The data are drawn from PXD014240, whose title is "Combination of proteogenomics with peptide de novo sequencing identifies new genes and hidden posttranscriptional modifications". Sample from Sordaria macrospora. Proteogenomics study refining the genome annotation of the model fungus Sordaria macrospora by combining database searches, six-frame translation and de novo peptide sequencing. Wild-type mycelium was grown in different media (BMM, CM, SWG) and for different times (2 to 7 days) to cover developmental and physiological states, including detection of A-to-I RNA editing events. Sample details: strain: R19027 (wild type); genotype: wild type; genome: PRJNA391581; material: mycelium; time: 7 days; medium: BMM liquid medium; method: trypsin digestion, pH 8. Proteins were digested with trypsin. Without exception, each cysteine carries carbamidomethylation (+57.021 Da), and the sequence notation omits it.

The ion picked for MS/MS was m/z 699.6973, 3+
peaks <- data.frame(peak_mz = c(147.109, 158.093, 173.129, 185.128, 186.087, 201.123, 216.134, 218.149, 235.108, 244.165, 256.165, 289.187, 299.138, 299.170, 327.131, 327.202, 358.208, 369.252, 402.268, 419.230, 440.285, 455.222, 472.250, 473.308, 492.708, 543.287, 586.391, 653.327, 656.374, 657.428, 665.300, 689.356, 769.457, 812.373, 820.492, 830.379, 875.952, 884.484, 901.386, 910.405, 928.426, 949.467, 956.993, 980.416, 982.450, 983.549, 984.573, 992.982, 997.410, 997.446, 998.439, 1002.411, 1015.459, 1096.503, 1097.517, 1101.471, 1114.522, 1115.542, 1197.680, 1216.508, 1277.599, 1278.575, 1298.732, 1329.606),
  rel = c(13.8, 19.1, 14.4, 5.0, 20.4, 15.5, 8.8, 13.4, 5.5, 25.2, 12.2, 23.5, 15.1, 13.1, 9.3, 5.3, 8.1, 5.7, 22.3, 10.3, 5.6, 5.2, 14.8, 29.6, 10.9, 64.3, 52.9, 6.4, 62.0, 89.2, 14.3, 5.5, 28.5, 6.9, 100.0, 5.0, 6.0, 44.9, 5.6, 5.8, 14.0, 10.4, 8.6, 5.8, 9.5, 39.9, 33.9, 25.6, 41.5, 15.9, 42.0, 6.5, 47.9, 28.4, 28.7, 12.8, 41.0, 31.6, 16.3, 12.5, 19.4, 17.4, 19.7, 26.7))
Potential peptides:
- NAIGAHGGSYSVYYALALAAK	99%
Theoretical neutral mass: 2096.0691 Da
Share of listed intensity explained: 50%
Backbone bonds with an ion: 12 of 20
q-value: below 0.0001
Protein's organism: Sordaria macrospora
Residues the ladder does not order: N1-A2, G4-Y10, A20-K21
Peak labels: 158.093 -> a2, 185.128 -> int. AI, 186.087 -> b2, 201.123 -> y2-NH3, 218.149 -> y2, 235.108 -> int. YA, 256.165 -> int. ALA, 289.187 -> y3, 299.138 -> int. YY-CO, 299.170 -> b3, 327.131 -> int. YY, 327.202 -> int. ALAA, 369.252 -> int. ALAL, 402.268 -> y4, 419.230 -> int. YALA, 473.308 -> y5, 586.391 -> y6, 657.428 -> y7, 820.492 -> y8, 928.426 -> b10, 983.549 -> y9, 997.446 -> b11-H2O, 998.439 -> b11-NH3, 1015.459 -> b11, 1114.522 -> b12, 1277.599 -> b13
Another precursor seems to contribute: ISM[Oxidation]EDAHTTVLDLLANNPK, 3+, precursor 700.02. Ions: 244.165 -> y2, 358.208 -> y3, 472.250 -> y4, 543.287 -> y5, 656.374 -> y6, 769.457 -> y7, 884.484 -> y8, 1002.411 -> b9, 1197.680 -> y11, 1298.732 -> y12